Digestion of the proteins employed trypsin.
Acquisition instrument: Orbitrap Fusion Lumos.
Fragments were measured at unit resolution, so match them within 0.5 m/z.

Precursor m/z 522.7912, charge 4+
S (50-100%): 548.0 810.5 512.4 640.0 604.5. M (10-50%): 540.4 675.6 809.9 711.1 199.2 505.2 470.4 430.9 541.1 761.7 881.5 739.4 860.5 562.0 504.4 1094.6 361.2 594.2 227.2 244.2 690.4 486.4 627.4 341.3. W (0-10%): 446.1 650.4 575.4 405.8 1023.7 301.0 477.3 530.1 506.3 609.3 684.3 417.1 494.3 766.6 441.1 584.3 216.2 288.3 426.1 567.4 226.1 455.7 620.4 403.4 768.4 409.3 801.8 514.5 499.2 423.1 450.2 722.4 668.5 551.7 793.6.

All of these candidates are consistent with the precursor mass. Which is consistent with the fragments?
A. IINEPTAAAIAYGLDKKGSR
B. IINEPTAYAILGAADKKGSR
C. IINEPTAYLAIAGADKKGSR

A - IINEPTAAAIAYGLDKKGSR. Per candidate, the matched b and y ions number 27 for A, 18 for B and 18 for C.

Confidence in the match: 99%
Fragment assignments: a2 = 199.2, b2 = 227.2, y2-H2O = 244.2, y5²⁺ = 288.3, b3 = 341.3, b8²⁺ = 405.8, y8²⁺ = 430.9, b4 = 470.4, y9²⁺ = 512.4, y16³⁺ = 540.4, y10²⁺ = 548.0, b5 = 567.4, y5 = 575.4, y11²⁺ = 604.5, y12²⁺ = 640.0, b6-H2O = 650.4, b6 = 668.5, y13²⁺ = 675.6, y6 = 690.4, y14²⁺ = 711.1, b7-NH3 = 722.4, b7 = 739.4, y15²⁺ = 761.7, y16²⁺ = 809.9, y8 = 860.5, b9 = 881.5, y9 = 1023.7, y10 = 1094.6